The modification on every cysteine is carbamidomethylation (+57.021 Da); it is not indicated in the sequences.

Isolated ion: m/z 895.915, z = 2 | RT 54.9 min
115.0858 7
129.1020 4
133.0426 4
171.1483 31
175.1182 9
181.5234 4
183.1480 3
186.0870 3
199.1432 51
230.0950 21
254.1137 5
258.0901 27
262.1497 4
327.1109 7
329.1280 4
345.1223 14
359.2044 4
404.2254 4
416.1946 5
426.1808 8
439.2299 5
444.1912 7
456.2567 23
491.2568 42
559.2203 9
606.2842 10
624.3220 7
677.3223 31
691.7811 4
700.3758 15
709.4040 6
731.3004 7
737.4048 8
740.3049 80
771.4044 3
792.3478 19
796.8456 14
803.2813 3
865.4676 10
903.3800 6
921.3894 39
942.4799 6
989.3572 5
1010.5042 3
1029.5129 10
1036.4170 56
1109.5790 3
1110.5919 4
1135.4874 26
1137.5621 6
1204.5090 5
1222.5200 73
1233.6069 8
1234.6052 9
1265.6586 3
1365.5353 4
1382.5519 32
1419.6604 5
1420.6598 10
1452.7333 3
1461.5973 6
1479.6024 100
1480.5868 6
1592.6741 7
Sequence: VVLPCSVDEDADSAASR
Estimated confidence: 99%
Alternative assignments: -
PTMs: only the fixed ones
Calculated mass: 1789.8152 Da
Bonds covered: 14 of 16
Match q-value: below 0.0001
From protein: Cyclin-dependent kinase 2 homolog (TGME49_249260, S8EVL9)
Protein positions: 655-671
Precursor neutral mass: 1789.815 Da
Annotation:
133.0426	imm. C(cam)
171.1483	a2+
175.1182	y1+
199.1432	b2+
230.0950	internal PC-CO
258.0901	internal PC
262.1497	y2+
327.1109	internal PCS-H2O
345.1223	internal PCS
404.2254	y4+
444.1912	internal PCSV
491.2568	y5+
559.2203	internal PCSVD
606.2842	y6+
677.3223	y7+
691.7811	y13++
731.3004	y14-H2O++
737.4048	b7-H2O+
740.3049	y14++
792.3478	y8+
796.8456	y15++
903.3800	y9-H2O+
921.3894	y9+
1036.4170	y10+
1135.4874	y11+
1204.5090	y12-H2O+
1222.5200	y12+
1382.5519	y13+
1461.5973	y14-H2O+
1479.6024	y14+
1592.6741	y15+
Likely interfering peptide: RPGANAGLQGSQQGEGFSGNAPFPPSR (3+, m/z 895.43): y3+ 359.2044, y4+ 456.2567, b7+ 624.3220, y6+ 700.3758, b9+ 865.4676, y9+ 942.4799, y10+ 1029.5129, y12+ 1233.6069, y14+ 1419.6604

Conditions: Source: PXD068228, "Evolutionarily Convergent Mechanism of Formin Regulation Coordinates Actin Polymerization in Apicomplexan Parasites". The sample material stems from Toxoplasma gondii ME49. Experimental condition: strain: ME49; extract: in-gel tryptic digest. Enzyme used for proteolysis: trypsin. Mass spectrometer: Orbitrap Eclipse.